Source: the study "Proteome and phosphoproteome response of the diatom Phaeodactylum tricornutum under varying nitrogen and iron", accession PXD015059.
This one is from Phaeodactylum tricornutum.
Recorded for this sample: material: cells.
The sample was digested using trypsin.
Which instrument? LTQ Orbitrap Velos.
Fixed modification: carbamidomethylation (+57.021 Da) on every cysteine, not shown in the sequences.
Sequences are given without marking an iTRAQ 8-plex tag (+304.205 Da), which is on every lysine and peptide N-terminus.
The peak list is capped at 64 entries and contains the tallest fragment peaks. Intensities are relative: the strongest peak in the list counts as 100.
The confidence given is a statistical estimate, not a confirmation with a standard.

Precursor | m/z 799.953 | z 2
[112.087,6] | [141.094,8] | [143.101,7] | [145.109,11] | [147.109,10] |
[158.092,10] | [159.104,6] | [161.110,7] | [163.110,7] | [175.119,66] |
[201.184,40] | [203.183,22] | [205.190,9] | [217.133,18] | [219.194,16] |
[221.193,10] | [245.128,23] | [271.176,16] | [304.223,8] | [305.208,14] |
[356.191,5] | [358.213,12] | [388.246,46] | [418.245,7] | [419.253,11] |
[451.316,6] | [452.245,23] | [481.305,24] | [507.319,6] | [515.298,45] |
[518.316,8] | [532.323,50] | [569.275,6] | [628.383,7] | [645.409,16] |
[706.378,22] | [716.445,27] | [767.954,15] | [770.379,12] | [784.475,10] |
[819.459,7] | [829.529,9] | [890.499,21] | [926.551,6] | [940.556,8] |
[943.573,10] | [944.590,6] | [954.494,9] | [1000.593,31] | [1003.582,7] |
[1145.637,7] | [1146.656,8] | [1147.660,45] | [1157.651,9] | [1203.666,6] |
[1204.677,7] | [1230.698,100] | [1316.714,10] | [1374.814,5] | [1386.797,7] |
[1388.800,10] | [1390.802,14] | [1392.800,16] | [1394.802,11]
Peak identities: {"112.087": "Imm-R-NH3", "158.092": "y(1)-NH3", "175.119": "y(1)", "271.176": "y(2)-NH3", "356.191": "int(GNIA)", "358.213": "int(LPF)", "418.245": "y(3)-NH3", "452.245": "b(1)", "515.298": "y(4)-NH3", "532.323": "y(4)", "628.383": "y(5)-NH3", "645.409": "y(5)", "706.378": "b(4)-CH4SO", "716.445": "y(6)", "767.954": "prec-CH4SO++", "770.379": "b(4)", "829.529": "y(7)", "890.499": "b(6)-CH4SO", "926.551": "y(8)-NH3", "943.573": "y(8)", "954.494": "b(6)", "1000.593": "y(9)", "1003.582": "b(7)-CH4SO", "1147.660": "y(10)"}
Proposed peptide: M(ox)FGNIALPFLR, 0.99
Elemental formula: C68[13C]7H119N18[15N]O17S; Share of listed intensity explained: 46%; Bonds covered: 8 of 10; Organism: Phaeodactylum tricornutum; Residues the ladder does not order: P8-L10